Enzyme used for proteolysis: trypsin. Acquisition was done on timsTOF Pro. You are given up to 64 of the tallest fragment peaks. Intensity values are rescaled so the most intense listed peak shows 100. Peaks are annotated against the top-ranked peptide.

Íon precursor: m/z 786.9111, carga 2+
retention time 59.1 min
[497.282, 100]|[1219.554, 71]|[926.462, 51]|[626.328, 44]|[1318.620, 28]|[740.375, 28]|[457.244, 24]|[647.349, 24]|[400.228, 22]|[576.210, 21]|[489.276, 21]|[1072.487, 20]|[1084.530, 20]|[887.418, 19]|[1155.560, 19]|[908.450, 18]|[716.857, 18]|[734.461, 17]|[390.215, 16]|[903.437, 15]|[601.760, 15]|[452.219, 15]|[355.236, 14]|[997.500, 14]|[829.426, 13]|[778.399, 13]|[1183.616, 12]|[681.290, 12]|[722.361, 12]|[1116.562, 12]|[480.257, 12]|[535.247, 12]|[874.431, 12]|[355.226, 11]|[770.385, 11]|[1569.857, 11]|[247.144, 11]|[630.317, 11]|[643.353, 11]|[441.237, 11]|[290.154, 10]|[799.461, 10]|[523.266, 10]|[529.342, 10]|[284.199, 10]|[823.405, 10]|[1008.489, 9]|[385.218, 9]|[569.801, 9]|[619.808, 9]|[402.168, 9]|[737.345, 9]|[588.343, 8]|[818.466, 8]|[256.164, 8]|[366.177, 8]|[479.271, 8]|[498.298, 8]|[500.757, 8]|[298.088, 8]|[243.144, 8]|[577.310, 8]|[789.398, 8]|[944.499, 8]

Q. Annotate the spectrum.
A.
- y3 +FYK, 457.244
- y5 +SV, 643.353
- y7 +EG, 829.426
- y8 +P, 926.462
- y9 +A, 997.500
- y10 +S, 1084.530
- y11 +V, 1183.616
- b2 +KN, 243.144
- b3 +F, 390.215
- b4 +V, 489.276
- b6 +SA, 647.349
- b11, 1116.562
- y5-NH3, 626.328
- y8-H2O, 908.450
- b6-NH3, 630.317
- prec-NH3++, 778.399

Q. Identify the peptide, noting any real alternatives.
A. KNFVSAPEGSVFYK
Certainty: 99%
Likely co-fragmented peptide: AALVFGQM[+15.9949]NEPPGAR (2+), giving b3 256.164, b4 355.236, y4 400.228, y5 497.282, y10 1072.487, y11 1219.554, y12 1318.620